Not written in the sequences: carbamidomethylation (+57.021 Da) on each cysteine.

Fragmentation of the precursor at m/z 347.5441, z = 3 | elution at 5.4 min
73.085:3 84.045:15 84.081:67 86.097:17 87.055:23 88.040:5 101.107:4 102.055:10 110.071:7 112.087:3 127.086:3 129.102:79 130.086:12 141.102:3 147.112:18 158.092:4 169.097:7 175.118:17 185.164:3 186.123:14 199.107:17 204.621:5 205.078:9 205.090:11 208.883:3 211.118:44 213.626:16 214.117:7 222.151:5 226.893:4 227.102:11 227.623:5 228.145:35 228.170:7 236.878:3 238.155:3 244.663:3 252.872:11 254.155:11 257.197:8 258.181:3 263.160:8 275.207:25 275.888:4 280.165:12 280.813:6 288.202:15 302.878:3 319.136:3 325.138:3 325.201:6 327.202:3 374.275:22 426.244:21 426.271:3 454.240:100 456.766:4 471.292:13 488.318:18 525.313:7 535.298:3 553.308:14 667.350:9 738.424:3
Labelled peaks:
147.112	y1
275.207	y2
374.275	y3
488.318	y4
244.663	y4^2
228.145	b2
325.201	b3
454.240	b4
227.623	b4^2
553.308	b5
667.350	b6
129.102	y1-H2O
130.086	y1-NH3
257.197	y2-H2O
258.181	y2-NH3
471.292	y4-NH3
211.118	b2-NH3
535.298	b5-H2O
426.244	a4
525.313	a5
84.045	Imm-E-H2O
84.081	Imm-K-NH3
87.055	Imm-N
101.107	Imm-K
102.055	Imm-E
112.087	Imm-R-NH3
Shortlist:
  ARPEVNVKK: very strong, 99%
Calculated mass: 1039.6138 Da
Precursor error: -3.2 ppm
Explained intensity: 68%
Organism: Mus musculus
Observed mass: 1039.610 Da

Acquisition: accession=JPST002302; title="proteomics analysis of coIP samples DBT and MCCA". Biological source: Mus musculus. Recorded for this sample: treatment: anti-MCCA antibody pull-down. Proteins were proteolysed with trypsin. Instrument: Q Exactive, HCD.